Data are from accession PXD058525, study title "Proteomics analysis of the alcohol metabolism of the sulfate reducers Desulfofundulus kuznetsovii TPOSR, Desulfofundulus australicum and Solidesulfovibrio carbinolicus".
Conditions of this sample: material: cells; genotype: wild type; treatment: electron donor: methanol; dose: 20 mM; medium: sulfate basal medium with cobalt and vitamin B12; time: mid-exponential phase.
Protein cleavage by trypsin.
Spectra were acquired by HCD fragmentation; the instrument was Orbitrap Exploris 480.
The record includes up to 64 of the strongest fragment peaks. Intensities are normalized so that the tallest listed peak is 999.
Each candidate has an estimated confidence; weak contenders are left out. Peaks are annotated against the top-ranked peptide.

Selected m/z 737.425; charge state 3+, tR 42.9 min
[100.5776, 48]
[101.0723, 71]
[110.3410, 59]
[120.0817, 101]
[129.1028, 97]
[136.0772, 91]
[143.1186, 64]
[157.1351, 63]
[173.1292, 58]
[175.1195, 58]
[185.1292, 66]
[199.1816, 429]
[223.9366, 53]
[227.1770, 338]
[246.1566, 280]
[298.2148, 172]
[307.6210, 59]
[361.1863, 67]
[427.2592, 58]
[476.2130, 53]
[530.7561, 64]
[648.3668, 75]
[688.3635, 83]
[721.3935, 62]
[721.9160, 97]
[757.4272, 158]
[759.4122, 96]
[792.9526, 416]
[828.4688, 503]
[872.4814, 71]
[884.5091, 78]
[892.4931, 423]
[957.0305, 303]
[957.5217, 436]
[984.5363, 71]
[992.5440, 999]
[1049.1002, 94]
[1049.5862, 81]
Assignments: {"175.1195": "y1 +R", "246.1566": "y2 +A", "361.1863": "y3 +D", "476.2130": "y4 +D", "688.3635": "y6 +VI", "759.4122": "y7 +A", "872.4814": "y8 +L", "648.3668": "y12^2", "721.9160": "y13^2 +F", "757.4272": "y14^2 +A", "792.9526": "y15^2 +A", "828.4688": "y16^2 +A", "892.4931": "y17^2 +Q", "957.0305": "y18^2 +E", "992.5440": "y19^2 +A", "1049.1002": "y20^2 +L", "227.1770": "b2 +LL", "298.2148": "b3 +A", "427.2592": "b4 +E", "199.1816": "a2", "157.1351": "internal-LA-28", "185.1292": "internal-LA", "101.0723": "Imm-Q", "120.0817": "Imm-F"}
Suggested sequence: LLAEQAAAFRPAVLAVIDDAR (prob. 90%)
PTMs: none | Calculated mass: 2209.2219 Da | Intensity explained: 79% | Bond coverage: 16 of 20 | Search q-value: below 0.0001 | From protein: 1-deoxy-D-xylulose 5-phosphate reductoisomerase (dxr, A0A4P6HPA3) | Neutral mass: 2209.253 Da